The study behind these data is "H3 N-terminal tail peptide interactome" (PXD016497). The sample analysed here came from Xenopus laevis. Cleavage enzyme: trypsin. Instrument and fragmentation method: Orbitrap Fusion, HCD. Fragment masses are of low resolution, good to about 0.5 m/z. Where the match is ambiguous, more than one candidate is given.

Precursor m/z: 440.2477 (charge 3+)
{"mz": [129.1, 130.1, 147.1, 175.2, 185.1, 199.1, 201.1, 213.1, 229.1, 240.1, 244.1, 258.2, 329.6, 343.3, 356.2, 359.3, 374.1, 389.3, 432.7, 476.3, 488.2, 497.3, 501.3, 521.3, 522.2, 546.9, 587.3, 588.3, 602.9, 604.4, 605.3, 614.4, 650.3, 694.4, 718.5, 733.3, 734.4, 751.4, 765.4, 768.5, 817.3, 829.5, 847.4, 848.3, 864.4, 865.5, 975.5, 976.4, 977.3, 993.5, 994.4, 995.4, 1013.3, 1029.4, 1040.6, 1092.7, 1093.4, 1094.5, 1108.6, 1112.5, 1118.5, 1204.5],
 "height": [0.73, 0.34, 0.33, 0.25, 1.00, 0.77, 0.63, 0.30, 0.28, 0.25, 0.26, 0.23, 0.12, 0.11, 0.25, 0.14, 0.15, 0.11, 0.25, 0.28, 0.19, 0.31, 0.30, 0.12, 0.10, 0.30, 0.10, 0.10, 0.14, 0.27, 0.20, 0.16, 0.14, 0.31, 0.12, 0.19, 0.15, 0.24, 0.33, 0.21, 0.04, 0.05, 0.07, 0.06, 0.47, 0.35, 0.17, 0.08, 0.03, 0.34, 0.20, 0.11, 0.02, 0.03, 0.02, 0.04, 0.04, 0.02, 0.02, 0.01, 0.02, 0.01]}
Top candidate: LLVEMEKSLEK - 99%
Precursor mass error: -0.1 ppm; Share of listed intensity explained: 42%; Bond coverage: 8 of 10
Marked peaks: 147.1 = y1, 389.3 = y3, 476.3 = y4, 604.4 = y5, 733.3 = y6, 864.4 = y7, 432.7 = y7^2, 993.5 = y8, 497.3 = y8^2, 1092.7 = y9, 546.9 = y9^2, 129.1 = y1-H2O, 258.2 = y2-H2O, 847.4 = y7-NH3, 975.5 = y8-H2O, 488.2 = y8-H2O^2, 199.1 = a2, 587.3 = b10^2 or y5-NH3, 976.4 = y8-H2O+i, 994.4 = y8+i